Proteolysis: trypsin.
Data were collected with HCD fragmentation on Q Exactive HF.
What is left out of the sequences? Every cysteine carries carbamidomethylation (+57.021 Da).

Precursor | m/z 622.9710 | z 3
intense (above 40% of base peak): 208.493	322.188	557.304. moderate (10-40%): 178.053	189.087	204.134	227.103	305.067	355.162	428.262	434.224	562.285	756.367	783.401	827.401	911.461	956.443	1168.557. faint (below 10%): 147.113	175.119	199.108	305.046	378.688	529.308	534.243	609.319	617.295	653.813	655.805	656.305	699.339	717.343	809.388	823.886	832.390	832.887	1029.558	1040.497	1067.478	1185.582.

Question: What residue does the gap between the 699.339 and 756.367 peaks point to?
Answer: The gap is 57.028, which matches glycine (G), residue mass 57.021.

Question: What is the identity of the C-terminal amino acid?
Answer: K, lysine.

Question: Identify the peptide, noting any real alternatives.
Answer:
1) RASLEPEQEAGHQTEGK [99%]

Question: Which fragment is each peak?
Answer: y1 at 147.113 | int. EP-CO at 199.108 | y2 at 204.134 | int. EP at 227.103 | int. PEQ at 355.162 | y7^2+ at 378.688 | b4 at 428.262 | y4 at 434.224 | a5 at 529.308 | y10-NH3^2+ at 534.243 | b5 at 557.304 | y5 at 562.285 | precursor-NH3^3+ at 617.295 | y12^2+ at 655.805 | y12^2+ iso1 at 656.305 | y6 at 699.339 | b13^2+ at 717.343 | y7 at 756.367 | b7 at 783.401 | y8-H2O at 809.388 | y8 at 827.401 | b15^2+ at 832.390 | b15^2+ iso1 at 832.887 | b8 at 911.461 | y9 at 956.443 | b9 at 1040.497 | y10-NH3 at 1067.478 | b11 at 1168.557

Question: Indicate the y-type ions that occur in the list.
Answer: y1, y2, y4, y5, y6, y7, y8, y9 and y12.

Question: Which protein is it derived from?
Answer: Cell growth regulator with EF hand domain protein 1 (Cgref1, Q8R1U2), residues 196 to 212.